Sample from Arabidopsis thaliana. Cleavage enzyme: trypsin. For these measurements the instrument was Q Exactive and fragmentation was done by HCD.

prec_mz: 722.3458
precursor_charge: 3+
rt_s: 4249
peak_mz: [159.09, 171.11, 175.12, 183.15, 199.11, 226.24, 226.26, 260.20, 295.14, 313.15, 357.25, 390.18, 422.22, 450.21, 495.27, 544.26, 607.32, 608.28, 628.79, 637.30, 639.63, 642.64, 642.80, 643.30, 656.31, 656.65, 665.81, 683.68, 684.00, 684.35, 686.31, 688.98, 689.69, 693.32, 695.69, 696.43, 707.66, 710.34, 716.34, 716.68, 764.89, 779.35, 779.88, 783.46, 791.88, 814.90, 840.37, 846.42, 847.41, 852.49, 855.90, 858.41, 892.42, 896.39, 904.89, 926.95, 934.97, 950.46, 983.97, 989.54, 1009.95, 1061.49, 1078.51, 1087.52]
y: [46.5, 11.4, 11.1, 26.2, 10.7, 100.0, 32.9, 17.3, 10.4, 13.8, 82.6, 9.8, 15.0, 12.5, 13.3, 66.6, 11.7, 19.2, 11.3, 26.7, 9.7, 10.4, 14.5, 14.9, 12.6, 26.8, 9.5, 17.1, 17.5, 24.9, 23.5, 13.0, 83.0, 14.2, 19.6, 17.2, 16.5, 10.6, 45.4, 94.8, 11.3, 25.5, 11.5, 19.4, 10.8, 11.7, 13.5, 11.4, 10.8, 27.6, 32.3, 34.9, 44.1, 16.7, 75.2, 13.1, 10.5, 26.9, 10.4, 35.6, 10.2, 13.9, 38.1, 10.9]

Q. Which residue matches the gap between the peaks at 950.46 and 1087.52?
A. Gap 137.06: histidine (H), residue mass 137.06.

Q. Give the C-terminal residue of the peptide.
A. That is lysine (K).

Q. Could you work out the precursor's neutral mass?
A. The expression (m/z − 1.00728) × 3 evaluates to 2164.016 Da.

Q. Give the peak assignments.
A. 260.20 [y2] | 357.25 [y3] | 696.43 [y6] | 783.46 [y7] | 950.46 [y8] | 1087.52 [y9] | 544.26 [y9 2+] | 637.30 [y10 2+] | 814.90 [y14 2+] | 858.41 [y15 2+] | 926.95 [y16 2+] | 983.97 [y17 2+] | 656.31 [y17 3+] | 199.11 [b2] | 313.15 [b3] | 450.21 [b4] | 608.28 [b6] | 779.35 [b8] | 390.18 [b8 2+] | 892.42 [b9] | 1078.51 [b10] | 840.37 [b15 2+] | 904.89 [b16 2+] | 1009.95 [b18 2+] | 852.49 [y8-H3PO4] | 989.54 [y9-H3PO4] | 495.27 [y9-H3PO4 2+] | 628.79 [y10-NH3 2+] | 934.97 [y17-H3PO4 2+] | 295.14 [b3-H2O] | 1061.49 [b10-NH3] | 642.80 [b12-H3PO4 2+] | 686.31 [b13-H3PO4 2+] | 855.90 [b16-H3PO4 2+] | 896.39 [b16-NH3 2+] | 171.11 [a2] | 422.22 [a4] | 689.69 [parent-H3PO4 3+] | 716.34 [parent-H2O 3+] | 716.68 [parent-NH3 3+] | 159.09 [imm. W] | 643.30 [b12-H3PO4 2+ M+1] | 656.65 [y17 3+ M+1]

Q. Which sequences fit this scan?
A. PTNHSAGNIWHS(+79.97)SPLEPIK
Posterior probability: 95%
Alternatives: none